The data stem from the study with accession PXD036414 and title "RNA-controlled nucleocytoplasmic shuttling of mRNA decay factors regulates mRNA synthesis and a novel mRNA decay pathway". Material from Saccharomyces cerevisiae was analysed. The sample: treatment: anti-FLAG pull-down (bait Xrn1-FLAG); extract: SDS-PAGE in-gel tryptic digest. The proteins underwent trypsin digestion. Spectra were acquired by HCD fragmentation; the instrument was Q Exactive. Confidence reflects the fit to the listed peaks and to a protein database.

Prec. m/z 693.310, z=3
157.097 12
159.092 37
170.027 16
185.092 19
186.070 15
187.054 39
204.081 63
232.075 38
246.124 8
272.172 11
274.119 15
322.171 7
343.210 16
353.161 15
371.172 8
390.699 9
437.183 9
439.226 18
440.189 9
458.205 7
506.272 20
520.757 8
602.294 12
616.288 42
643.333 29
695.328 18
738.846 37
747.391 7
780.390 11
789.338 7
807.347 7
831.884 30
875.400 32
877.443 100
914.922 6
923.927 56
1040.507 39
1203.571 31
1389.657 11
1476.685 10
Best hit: GC[Propionamide]PSWSWYYPHHYAPR [75%]; something unlisted [25%]
Observed mass: 2076.908 Da
Interpreted peaks: {"272.172": "y2", "343.210": "y3", "506.272": "y4", "643.333": "y5", "322.171": "y5++", "780.390": "y6", "390.699": "y6++", "877.443": "y7", "439.226": "y7++", "1040.507": "y8", "520.757": "y8++", "1203.571": "y9", "602.294": "y9++", "1389.657": "y10", "695.328": "y10++", "1476.685": "y11", "738.846": "y11++", "831.884": "y12++", "875.400": "y13++", "923.927": "y14++", "616.288": "y14+++", "232.075": "b2", "914.922": "y14-H2O++", "204.081": "a2", "157.097": "internal PS-CO", "185.092": "internal PS", "246.124": "internal SW-CO", "274.119": "internal SW", "353.161": "internal PSW-H2O", "371.172": "internal PSW", "437.183": "internal SWY", "458.205": "internal PSWS", "807.347": "internal PSWSWY", "159.092": "W immonium"}